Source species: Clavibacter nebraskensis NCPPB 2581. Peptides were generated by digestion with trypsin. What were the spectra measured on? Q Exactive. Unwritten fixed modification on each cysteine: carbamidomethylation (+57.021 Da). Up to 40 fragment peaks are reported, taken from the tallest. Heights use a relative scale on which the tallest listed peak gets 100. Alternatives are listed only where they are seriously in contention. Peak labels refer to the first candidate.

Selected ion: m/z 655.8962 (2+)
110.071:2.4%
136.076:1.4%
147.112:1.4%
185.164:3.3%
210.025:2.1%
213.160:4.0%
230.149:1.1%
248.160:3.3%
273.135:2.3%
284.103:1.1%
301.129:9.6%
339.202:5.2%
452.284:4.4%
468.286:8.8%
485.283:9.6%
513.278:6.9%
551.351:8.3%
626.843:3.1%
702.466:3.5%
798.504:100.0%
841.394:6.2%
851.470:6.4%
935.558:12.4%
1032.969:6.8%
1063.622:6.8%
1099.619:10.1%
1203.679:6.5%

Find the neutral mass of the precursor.
It comes to 1309.778 Da, via (m/z − 1.00728) × 2.

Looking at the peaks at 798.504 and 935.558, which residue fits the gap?
The gap amounts to 137.054; the matching residue is histidine (H) at residue mass 137.059.

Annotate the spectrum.
y1 +K	147.112
y2 +T	248.160
y7	798.504
y8 +H	935.558
y8++	468.286
b2 +IV	213.160
b4 +YH	513.278
b7 +PIQ	851.470
b9 +IV	1063.622
y2-H2O	230.149
a2	185.164
a4	485.283
int. YH-CO	273.135
int. YH	301.129
int. PIQ	339.202
int. PIQI	452.284
int. PIQIV	551.351
immonium H	110.071
immonium Y	136.076

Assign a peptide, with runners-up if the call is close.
{"IVYHPIQIVTK": 0.99}

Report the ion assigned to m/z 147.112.
mz=147.112; ion=y1; description=the last residue (K), charge 1+

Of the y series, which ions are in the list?
y1, y2, y7 and y8.

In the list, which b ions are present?
b2, b4, b7 and b9.

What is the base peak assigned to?
The peak at m/z 798.504 belongs to y7, i.e. the last 7 residues (PIQIVTK), charge 1+.